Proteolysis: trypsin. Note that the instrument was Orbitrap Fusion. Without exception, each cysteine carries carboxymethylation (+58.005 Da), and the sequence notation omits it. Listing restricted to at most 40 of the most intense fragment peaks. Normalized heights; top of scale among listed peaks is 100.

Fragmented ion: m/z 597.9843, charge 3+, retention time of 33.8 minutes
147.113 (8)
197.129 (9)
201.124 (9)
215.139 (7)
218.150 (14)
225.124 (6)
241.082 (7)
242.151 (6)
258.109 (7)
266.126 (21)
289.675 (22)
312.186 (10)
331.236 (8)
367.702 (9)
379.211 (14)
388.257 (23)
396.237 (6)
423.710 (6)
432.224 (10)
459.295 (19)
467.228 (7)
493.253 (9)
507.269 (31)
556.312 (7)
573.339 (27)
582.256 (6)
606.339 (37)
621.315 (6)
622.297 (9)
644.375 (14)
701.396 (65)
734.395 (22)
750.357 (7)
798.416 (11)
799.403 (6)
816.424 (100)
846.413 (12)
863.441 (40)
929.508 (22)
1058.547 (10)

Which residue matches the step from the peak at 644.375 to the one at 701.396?
Gap 57.021: glycine (G), residue mass 57.021.

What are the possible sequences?
LQHQVQELDGANAGLAK
Probability: 99%

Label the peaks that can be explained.
- y9, 816.424
- y8, 701.396
- b7, 863.441
- b5, 606.339
- b4, 507.269
- y6, 573.339
- y4, 388.257
- y10, 929.508
- b6, 734.395
- internal-QH, 266.126
- y5, 459.295
- y2, 218.150
- b3, 379.211
- y7, 644.375
- b7-NH3, 846.413
- y9-H2O, 798.416
- y11, 1058.547
- b7^2+, 432.224
- b6^2+, 367.702
- y2-NH3, 201.124
- internal-QHQV, 493.253
- y3, 331.236
- y1, 147.113
- internal-QE, 258.109
- y6-NH3, 556.312
- b2-NH3, 225.124
- b7-NH3^2+, 423.710
- b2, 242.151
- y9-NH3, 799.403

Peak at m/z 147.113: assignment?
The ion observed at m/z 147.113 is y1. It represents the last residue (K), charge 1+.

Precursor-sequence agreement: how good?
Using the theoretical m/z of 597.9831, one obtains an error of +2.0 ppm.